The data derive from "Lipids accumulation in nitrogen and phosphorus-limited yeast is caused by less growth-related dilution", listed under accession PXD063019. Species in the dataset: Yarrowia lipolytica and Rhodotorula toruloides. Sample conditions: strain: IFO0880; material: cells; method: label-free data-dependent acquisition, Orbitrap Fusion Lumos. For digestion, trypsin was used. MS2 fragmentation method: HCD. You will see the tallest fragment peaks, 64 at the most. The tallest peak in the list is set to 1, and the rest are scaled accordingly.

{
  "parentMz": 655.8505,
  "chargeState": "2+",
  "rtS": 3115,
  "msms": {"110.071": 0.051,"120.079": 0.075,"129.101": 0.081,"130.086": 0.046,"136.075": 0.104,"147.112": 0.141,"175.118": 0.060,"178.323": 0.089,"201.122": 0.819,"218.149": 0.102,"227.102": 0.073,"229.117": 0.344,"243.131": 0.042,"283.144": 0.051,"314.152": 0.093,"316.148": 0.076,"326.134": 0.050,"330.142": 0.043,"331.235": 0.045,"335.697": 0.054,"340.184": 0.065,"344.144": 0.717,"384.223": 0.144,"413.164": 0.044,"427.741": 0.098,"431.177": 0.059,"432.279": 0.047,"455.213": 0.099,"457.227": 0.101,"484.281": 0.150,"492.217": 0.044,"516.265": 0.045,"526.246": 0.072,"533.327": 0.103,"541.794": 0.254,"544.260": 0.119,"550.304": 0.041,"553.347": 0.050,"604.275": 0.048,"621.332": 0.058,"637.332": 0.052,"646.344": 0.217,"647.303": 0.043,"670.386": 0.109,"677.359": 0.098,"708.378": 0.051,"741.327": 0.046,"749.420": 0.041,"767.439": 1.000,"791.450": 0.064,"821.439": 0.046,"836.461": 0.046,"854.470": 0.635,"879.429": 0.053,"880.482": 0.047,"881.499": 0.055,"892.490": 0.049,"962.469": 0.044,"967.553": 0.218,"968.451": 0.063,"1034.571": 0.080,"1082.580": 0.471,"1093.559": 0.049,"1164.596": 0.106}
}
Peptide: DLDLSPHTTLAK (very high)
Modified residues: none
Formula: C57H95N15O20
Error: -1.0 ppm
Bonds covered: 10 of 11
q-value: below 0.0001
Specificity: one end was not made by the enzyme
Residues the ladder does not order: D1-L2
Fragment assignments: y7 (767.44), a2 (201.12), b3 (344.14), y8 (854.47), y10 (1082.58), b2 (229.12), y10²⁺ (541.79), y9 (967.55), y9²⁺ (484.28), y7²⁺ (384.22), y1 (147.11), b5 (544.26), y6 (670.39), b11 (1164.60), y5 (533.33), y2 (218.15), b4 (457.23), y8²⁺ (427.74), y1-H2O (129.10), a3 (316.15), b5-H2O (526.25), internal PHTTLA (621.33), y6²⁺ (335.70), Imm-H (110.07), b3-H2O (326.13), b10 (1093.56), y4 (432.28), y8-H2O (836.46), y1-NH3 (130.09), y3 (331.24), a5 (516.27)